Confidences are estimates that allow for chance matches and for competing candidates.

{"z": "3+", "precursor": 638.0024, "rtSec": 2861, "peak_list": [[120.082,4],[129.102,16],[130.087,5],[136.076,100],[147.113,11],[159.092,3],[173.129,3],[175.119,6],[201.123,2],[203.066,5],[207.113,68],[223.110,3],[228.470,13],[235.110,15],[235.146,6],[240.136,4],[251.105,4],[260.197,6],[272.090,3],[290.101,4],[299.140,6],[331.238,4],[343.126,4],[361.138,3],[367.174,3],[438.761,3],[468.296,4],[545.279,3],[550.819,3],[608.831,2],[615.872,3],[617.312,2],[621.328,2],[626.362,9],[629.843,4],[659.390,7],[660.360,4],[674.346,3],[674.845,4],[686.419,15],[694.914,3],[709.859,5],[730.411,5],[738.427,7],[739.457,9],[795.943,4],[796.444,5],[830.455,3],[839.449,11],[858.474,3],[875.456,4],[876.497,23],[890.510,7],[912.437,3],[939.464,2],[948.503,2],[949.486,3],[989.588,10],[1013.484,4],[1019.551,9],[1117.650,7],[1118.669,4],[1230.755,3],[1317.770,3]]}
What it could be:
- AYSDSASLQIHLSAHAIK: 99%
Modified residues: none
Monoisotopic mass: 1910.9850 Da
Explained intensity: 73%
Bonds covered: 15 of 17
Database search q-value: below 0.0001
Measured neutral mass: 1910.985 Da
Ion assignments: imm Y = 136.076; a2 = 207.113; y8 = 876.497; y1-18 = 129.102; b2 = 235.110; y1 = 147.113; y16^2 = 839.449; y9 = 989.588; y6 = 626.362; y7 = 739.457; y14^2 = 738.427; y12^2 = 659.390; y10 = 1117.650; y2 = 260.197; internal SD = 203.066; y1-17 = 130.087; y15^2 iso1 = 796.444; y4 = 468.296; internal SDS = 290.101; y3 = 331.238; y15^2 = 795.943; internal YS = 251.105; internal YS-28 = 223.110; internal SDS-18 = 272.090; y11 = 1230.755; y11^2 = 615.872; y16-18^2 = 830.455; y10-17^2 = 550.819; y12 = 1317.770; internal SL-28 = 173.129; y8^2 = 438.761; internal SAHA = 367.174; internal SDSA = 361.138; y13^2 = 694.914; internal SL = 201.123

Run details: Species of origin: Homo sapiens. Sample details: strain: HEK-293T; material: nuclear extract; extract: mNeonGreen-Trap immunoprecipitation. Protease used: trypsin. These are HCD spectra acquired on Orbitrap Exploris 480.